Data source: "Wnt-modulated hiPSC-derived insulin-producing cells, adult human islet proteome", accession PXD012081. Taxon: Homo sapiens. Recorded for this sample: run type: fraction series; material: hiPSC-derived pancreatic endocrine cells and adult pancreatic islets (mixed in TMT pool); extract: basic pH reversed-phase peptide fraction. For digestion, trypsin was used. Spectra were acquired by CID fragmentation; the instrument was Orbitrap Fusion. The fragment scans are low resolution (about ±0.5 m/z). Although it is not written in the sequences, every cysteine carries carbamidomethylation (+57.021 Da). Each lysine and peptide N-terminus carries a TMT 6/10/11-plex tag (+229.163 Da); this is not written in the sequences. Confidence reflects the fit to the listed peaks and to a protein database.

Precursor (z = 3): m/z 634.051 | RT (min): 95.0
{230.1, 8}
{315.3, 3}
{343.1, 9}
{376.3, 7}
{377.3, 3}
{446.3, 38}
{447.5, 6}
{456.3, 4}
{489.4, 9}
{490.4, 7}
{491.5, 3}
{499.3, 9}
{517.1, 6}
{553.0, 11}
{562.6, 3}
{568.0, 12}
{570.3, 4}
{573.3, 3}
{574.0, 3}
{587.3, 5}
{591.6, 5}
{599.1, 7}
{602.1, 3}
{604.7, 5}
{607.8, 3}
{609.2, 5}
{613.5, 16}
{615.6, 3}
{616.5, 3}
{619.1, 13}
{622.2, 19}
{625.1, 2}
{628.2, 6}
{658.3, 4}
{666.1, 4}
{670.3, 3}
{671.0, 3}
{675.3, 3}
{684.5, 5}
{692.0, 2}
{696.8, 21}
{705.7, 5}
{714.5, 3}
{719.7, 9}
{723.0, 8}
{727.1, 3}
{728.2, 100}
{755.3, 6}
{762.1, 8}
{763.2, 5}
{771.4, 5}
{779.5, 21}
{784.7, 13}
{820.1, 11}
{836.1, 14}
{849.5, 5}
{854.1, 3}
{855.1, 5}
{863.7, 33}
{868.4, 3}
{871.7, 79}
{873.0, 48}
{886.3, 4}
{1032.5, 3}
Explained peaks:
446.3  y4
675.3  y6 +ND
1032.5  y7 +K
573.3  y8^2 +I
723.0  y11^2 +NNA
779.5  y12^2 +I
343.1  b1 +L
456.3  b2 +I
570.3  b3 +N
684.5  b4 +N
755.3  b5 +A
613.5  b7^2 +IK
728.2  b9^2 +ND
784.7  b10^2 +L
820.1  b11^2 +A
863.7  b12^2 +S
447.5  y4 M+1
Putative IDs: {"LINNAIKNDLASR": "99%"}
Mods: only the fixed ones | Chemical formula: C77[13C]8H148N22[15N]2O24 | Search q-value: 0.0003 | Neutral mass: 1899.131 Da | Residues whose order the peaks leave open: N8-D9